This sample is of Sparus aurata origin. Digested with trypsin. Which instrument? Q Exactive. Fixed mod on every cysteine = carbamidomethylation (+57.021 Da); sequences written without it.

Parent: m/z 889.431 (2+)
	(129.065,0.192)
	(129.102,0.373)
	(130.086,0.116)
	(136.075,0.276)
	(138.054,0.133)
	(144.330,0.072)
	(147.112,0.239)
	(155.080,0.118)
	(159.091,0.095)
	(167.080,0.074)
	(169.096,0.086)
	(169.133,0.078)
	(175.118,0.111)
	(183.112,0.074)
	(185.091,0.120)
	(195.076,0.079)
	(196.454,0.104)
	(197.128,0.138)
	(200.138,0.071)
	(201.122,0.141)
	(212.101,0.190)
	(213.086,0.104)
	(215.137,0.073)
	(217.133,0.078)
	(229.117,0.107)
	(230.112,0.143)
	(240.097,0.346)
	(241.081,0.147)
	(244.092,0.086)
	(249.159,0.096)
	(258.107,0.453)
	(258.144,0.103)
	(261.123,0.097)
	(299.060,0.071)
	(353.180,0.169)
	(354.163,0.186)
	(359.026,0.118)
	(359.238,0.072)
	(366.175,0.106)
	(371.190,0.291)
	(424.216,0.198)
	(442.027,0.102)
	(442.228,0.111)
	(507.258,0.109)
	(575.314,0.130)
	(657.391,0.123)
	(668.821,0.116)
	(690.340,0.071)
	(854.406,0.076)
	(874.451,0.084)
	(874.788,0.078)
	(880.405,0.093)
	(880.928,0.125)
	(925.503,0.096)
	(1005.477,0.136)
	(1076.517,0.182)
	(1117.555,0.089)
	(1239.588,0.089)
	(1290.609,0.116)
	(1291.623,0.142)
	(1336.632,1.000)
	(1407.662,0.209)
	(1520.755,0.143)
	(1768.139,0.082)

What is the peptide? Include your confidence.
- QELAPYADSLDSEALR [99%]

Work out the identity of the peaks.
175.118 y1 +R, 359.238 y3 +AL, 575.314 y5 +SE, 690.340 y6 +D, 1005.477 y9 +DSL, 1076.517 y10 +A, 1239.588 y11 +Y, 1336.632 y12 +P, 668.821 y12++, 1407.662 y13 +A, 1520.755 y14 +L, 258.107 b2 +QE, 371.190 b3 +L, 442.228 b4 +A, 240.097 b2-H2O, 241.081 b2-NH3, 353.180 b3-H2O, 354.163 b3-NH3, 424.216 b4-H2O, 230.112 a2, 880.928 parent-NH3++, 169.096 internal AP, 183.112 internal SL-H2O, 201.122 internal SL, 229.117 internal LD, 261.123 internal PY, 136.075 Y immonium

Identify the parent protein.
Apolipoprotein A-I-like (LOC115566756, A0A671WM32), residues 138 to 153.